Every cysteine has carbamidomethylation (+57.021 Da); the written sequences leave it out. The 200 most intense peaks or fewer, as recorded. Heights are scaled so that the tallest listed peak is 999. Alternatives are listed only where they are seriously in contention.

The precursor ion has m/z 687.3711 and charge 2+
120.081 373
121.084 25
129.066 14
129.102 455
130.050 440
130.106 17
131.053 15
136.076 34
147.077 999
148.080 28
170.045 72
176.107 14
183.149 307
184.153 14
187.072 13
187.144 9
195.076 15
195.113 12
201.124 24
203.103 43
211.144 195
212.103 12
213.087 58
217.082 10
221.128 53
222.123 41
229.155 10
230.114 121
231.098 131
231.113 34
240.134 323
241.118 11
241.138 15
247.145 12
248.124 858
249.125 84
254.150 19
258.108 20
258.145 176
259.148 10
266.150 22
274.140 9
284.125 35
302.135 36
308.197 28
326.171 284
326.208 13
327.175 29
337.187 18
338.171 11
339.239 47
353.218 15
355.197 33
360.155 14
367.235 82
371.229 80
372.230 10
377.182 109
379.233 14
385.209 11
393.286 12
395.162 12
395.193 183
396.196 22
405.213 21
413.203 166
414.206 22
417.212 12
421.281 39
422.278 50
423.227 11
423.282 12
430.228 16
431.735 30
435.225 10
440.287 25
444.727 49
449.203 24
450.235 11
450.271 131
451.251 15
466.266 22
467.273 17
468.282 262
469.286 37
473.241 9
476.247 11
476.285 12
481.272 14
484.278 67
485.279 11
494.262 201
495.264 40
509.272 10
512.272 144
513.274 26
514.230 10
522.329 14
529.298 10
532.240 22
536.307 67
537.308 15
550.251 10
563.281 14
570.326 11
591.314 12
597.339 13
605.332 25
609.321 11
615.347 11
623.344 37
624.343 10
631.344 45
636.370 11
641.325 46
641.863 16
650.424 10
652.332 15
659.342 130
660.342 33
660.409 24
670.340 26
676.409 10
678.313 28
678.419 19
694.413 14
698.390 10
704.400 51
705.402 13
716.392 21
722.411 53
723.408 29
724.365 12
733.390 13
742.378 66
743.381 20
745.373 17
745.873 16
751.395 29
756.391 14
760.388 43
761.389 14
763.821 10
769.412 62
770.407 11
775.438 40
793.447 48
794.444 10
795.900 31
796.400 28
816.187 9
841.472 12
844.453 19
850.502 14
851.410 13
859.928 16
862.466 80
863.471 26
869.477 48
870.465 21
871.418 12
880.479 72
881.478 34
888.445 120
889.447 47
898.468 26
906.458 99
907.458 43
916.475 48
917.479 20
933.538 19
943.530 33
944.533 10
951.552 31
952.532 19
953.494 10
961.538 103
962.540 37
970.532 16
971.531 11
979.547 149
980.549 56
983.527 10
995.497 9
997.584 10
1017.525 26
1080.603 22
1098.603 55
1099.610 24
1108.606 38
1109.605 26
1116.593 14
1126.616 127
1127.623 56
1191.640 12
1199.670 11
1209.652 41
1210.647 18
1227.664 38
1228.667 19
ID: EKPIPIDSVFTQ
Estimated confidence: 99%
PTMs: none; Formula: C63H100N14O20; Explained intensity: 73%; Bonds covered: 9 of 11; Taxon: Trichoplusia ni; Order taken from the database: E1-K2, P5-I6
Peaks accounted for: 120.081 immonium F, 121.084 immonium F+i, 129.066 y(1)-H2O, 130.050 y(1)-NH3, 131.053 y(1)-NH3+i, 147.077 y(1), 148.080 y(1)+i, 183.149 PI-CO internal, 184.153 PI-CO internal+i, 211.144 PI internal, 221.128 FT-CO internal, 230.114 y(2)-H2O, 231.098 y(2)-NH3, 231.113 FT-H2O internal, 240.134 b(2)-H2O, 241.118 b(2)-NH3, 241.138 b(2)-H2O+i, 247.145 VF internal, 248.124 y(2), 249.125 FT internal, 258.145 b(2), 259.148 b(2)+i, 284.125 DSV-H2O internal, 302.135 DSV internal, 308.197 PIP internal, 326.171 PID internal, 327.175 PID internal+i, 337.187 b(3)-H2O, 338.171 b(3)-NH3, 339.239 KPI internal, 355.197 b(3), 377.182 y(3)-H2O, 395.193 y(3), 396.196 y(3)+i, 413.203 PIDS internal, 414.206 PIDS internal+i, 421.281 PIPI internal, 431.735 b(8)-H2O²⁺, 435.225 SVFT internal, 440.287 a(4), 449.203 DSVF internal, 450.271 b(4)-H2O, 451.251 b(4)-NH3, 468.282 b(4), 469.286 b(4)+i, 476.247 y(4)-H2O, 481.272 b(9)-H2O²⁺, 494.262 y(4), 495.264 y(4)+i, 512.272 PIDSV internal, 513.274 PIDSV internal+i, 536.307 PIPID internal, 537.308 PIPID internal+i, 563.281 y(5)-H2O, 605.332 b(11)-H2O²⁺, 623.344 PIPIDS internal, 624.343 PIPIDS internal+i, 650.424 a(6), 659.342 PIDSVF internal, 660.342 PIDSVF internal+i, 660.409 b(6)-H2O, 678.313 y(6)-H2O, 678.419 b(6), 775.438 b(7)-H2O, 793.447 b(7), 794.444 b(7)+i, 862.466 b(8)-H2O, 863.471 b(8)-H2O+i, 880.479 b(8), 881.478 b(8)+i, 888.445 y(8)-H2O, 889.447 y(8)-H2O+i, 906.458 y(8), 907.458 y(8)+i, 951.552 a(9), 961.538 b(9)-H2O, 962.540 b(9)-H2O+i, 979.547 b(9), 980.549 b(9)+i, 1108.606 b(10)-H2O, 1109.605 b(10)-H2O+i, 1116.593 y(10), 1126.616 b(10), 1127.623 b(10)+i, 1199.670 a(11), 1209.652 b(11)-H2O, 1210.647 b(11)-H2O+i, 1227.664 b(11), 1228.667 b(11)+i

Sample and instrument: Sample origin: Trichoplusia ni. The sample: strain: High Five cells; material: purified recombinant human UBR4/KCMF1/CALM1 complex with copurified insect proteins; extract: HisTrap affinity and size-exclusion purification. Proteins were subjected to digestion with Asp-N. Fragmentation: HCD; instrument: Orbitrap Exploris 480.